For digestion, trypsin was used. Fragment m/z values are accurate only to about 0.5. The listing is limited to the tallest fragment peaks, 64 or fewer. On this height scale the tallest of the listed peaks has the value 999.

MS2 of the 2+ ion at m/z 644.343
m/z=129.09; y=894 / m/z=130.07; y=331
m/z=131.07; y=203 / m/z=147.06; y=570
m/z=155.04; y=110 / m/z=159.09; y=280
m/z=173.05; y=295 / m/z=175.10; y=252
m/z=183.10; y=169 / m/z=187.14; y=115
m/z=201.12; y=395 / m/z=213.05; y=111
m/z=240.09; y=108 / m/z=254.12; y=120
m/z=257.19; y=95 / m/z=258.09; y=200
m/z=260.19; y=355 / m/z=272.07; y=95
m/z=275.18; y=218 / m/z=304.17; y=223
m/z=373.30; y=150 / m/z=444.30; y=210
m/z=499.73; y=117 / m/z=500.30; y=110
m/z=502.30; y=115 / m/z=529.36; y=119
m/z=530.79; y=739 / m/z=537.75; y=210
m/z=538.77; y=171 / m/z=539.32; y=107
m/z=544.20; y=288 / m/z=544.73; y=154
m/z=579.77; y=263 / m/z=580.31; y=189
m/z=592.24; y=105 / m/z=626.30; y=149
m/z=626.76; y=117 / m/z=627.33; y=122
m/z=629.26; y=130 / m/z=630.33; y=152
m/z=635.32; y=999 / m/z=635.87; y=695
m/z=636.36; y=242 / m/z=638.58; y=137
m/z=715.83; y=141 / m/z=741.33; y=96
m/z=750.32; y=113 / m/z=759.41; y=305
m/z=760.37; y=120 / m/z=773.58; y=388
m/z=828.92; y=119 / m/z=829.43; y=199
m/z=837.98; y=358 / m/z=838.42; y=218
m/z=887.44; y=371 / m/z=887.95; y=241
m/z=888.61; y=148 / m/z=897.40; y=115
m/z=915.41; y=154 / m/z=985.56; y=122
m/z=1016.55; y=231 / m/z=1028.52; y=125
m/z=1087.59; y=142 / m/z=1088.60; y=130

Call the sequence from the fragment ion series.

Neutral mass 1286.671 Da (precursor m/z 644.343, 2+).

y ladder as read from the C-terminus, with water plus a proton (19.018) as the base:
y1 147.06: +128.04 = K/Q
y2 260.19: +113.13 = L/I
y3 373.30: +113.11 = L/I
y4 502.30: +129.00 = E
y5 630.33: +128.03 = K/Q
y6 759.41: +129.08 = E
y7 887.44: +128.03 = K/Q
y8 1016.55: +129.11 = E
y9 1087.59: +71.04 = A
Subtract the last y ion from the whole peptide (MH+): 200.09 = a gap that fits A + E, or L/I + S, or T + V (order open)

The b series goes from the N-terminus, and its starting value is a proton (1.007):
b2 201.12: +200.11 = a gap that fits A + E, or L/I + S, or T + V (order open)
b3 272.07: +70.95 = A
b5 529.36: +257.29 = a gap that fits A + W, or C(+57.02) + P, or E + K/Q, or R + T (order open)
b? 915.41: +386.05 = a gap, left open
b? 1028.52: +113.11 = L/I
Between the last b ion and the whole peptide (MH+ - H2O): 241.15 = a gap that fits K/Q + L/I (order open)

From these steps alone: {200.11}AE(K/Q)E(K/Q)ELL(K/Q). Leu and Ile weigh the same, so both are written L.

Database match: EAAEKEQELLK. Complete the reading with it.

200.11 = EA (calculated 200.080)
Whole peptide: calculated 1286.672 Da, measured 1286.671.

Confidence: almost certain, 99%
Marked peaks: 635.32 [precursor-H2O^2]; 129.09 [y(1)-H2O]; 147.06 [y(1)]; 201.12 [b(2)]; 887.44 [y(7)]; 260.19 [y(2)]; 759.41 [y(6)]; 173.05 [a(2)]; 579.77 [y(10)^2]; 1016.55 [y(8)]; 444.30 [y(7)^2]; 183.10 [b(2)-H2O]; 915.41 [b(8)]; 630.33 [y(5)]; 373.30 [y(3)]; 1087.59 [y(9)]; 1028.52 [b(9)]; 760.37 [y(6) M+1]; 254.12 [b(3)-H2O]; 529.36 [b(5)]; 502.30 [y(4)]; 897.40 [b(8)-H2O]; 272.07 [b(3)]